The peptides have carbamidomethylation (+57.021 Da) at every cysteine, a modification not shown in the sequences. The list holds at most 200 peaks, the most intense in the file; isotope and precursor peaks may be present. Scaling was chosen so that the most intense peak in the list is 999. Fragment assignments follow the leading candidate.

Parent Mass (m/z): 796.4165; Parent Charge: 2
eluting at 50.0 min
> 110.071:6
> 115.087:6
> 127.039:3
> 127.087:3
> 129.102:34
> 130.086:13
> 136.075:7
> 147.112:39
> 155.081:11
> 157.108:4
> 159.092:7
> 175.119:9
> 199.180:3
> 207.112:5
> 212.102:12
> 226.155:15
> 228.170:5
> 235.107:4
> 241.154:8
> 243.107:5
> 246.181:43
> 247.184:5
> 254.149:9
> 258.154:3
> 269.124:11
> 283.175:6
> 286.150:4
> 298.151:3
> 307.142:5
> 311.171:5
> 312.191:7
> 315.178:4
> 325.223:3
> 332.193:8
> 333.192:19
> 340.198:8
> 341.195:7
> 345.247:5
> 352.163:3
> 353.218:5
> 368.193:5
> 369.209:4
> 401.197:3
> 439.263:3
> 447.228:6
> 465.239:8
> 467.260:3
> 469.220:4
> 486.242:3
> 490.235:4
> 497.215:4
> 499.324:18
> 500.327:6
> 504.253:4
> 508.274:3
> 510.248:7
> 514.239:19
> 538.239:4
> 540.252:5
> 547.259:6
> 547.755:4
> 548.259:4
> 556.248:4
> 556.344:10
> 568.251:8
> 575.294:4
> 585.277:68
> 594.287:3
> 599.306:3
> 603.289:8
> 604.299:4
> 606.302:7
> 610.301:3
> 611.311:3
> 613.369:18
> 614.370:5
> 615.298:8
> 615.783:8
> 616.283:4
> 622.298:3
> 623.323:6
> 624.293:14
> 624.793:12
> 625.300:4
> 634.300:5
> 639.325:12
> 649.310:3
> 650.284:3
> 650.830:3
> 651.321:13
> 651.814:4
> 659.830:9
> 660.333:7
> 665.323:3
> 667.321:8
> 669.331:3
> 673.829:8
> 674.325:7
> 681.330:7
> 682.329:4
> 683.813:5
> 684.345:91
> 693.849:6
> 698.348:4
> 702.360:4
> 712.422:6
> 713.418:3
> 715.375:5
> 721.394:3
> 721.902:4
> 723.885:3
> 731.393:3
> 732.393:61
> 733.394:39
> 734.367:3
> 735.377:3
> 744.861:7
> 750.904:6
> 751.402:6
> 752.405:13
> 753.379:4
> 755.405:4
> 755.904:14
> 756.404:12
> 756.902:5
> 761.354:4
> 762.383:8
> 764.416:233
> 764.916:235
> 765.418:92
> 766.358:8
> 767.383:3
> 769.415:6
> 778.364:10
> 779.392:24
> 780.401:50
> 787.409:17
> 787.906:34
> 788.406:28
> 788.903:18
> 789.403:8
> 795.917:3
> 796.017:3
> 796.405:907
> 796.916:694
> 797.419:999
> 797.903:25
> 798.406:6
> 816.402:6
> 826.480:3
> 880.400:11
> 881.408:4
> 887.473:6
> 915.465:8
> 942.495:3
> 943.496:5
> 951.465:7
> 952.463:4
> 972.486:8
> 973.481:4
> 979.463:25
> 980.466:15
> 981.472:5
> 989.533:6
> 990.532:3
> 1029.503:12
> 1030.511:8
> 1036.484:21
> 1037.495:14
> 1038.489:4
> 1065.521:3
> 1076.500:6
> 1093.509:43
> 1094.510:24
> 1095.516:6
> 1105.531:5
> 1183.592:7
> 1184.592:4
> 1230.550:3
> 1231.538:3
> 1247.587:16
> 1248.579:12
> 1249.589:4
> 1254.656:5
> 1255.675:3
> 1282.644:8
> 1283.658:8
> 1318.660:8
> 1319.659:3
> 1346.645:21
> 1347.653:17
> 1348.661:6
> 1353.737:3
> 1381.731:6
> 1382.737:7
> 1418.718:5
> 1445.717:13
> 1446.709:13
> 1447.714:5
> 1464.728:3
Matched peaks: y1 +K = 147.11, y2 +V = 246.18, y3 +V = 345.25, y5 +PG = 499.32, y6 +G = 556.34, y7 +G = 613.37, y8 +V = 712.42, y9 +N = 826.48, y10 +Y = 989.53, b2 +RE = 286.15, b5 +M(+15.99)GI = 603.29, b6 +Y = 766.36, b7 +N = 880.40, b8 +V = 979.46, b8²⁺ = 490.24, b9 +G = 1036.48, b10 +G = 1093.51, b10²⁺ = 547.26, b12 +PG = 1247.59, b12²⁺ = 624.29, b13 +V = 1346.65, b13²⁺ = 673.83, b14 +V = 1445.72, y1-H2O = 129.10, y1-NH3 = 130.09, y2-H2O = 228.17, y14-NH3 = 1418.72, b2-NH3 = 269.12, b5-H2O = 585.28, b6-CH4SO = 702.36, b7-CH4SO = 816.40, b8-CH4SO = 915.47, b9-CH4SO = 972.49, b10-CH4SO = 1029.50, b12-NH3 = 1230.55, b12-H2O²⁺ = 615.30, b12-NH3²⁺ = 615.78, b13-CH4SO = 1282.64, b13-NH3²⁺ = 665.32, a2 = 258.15, a5 = 575.29, a8 = 951.47, a13 = 1318.66, precursor-CH4SO²⁺ = 764.42, precursor-H2O²⁺ = 787.41, precursor-NH3²⁺ = 787.91, GGP internal = 212.10, PGV internal = 254.15, VGGP internal = 311.17, PGVV internal = 353.22, Y immonium = 136.08, y2 13C = 247.18, y5 13C = 500.33, y7 13C = 614.37, b12-NH3²⁺ 13C = 616.28, b12²⁺ 13C = 624.79, b12²⁺ 13C2 = 625.30, b13²⁺ 13C = 674.33, precursor-CH4SO²⁺ 13C = 764.92, precursor-CH4SO²⁺ 13C2 = 765.42, precursor-NH3²⁺ 13C = 788.41, precursor-NH3²⁺ 13C2 = 788.90, precursor-NH3²⁺ 13C3 = 789.40, b7 13C = 881.41, a8 13C = 952.46, b9-CH4SO 13C = 973.48, b8 13C = 980.47, b8 13C2 = 981.47, y10 13C = 990.53, b10-CH4SO 13C = 1030.51, b9 13C = 1037.50, b9 13C2 = 1038.49, b10 13C = 1094.51, b10 13C2 = 1095.52, b12 13C = 1248.58, b12 13C2 = 1249.59, b13-CH4SO 13C = 1283.66, a13 13C = 1319.66, b13 13C = 1347.65, b13 13C2 = 1348.66, b14 13C = 1446.71, b14 13C2 = 1447.71
Ranking:
#1 REM(+15.99)GIYNVGGPGVVK | 99%
Mods: oxidation on M3; Elemental formula: C69H114N20O21S; Monoisotopic mass: 1590.8188 Da; Error: -0.2 ppm; Bond coverage: 10 of 14; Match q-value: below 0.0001; Neutral mass: 1590.818 Da; Residues the ladder does not order: R1-E2, M3-I5, P11-G12

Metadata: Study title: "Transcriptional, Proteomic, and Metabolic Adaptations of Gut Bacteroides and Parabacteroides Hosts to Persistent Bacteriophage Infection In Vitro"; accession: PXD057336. The proteins had been digested by trypsin. Instrument and fragmentation method: Orbitrap Exploris 480, HCD.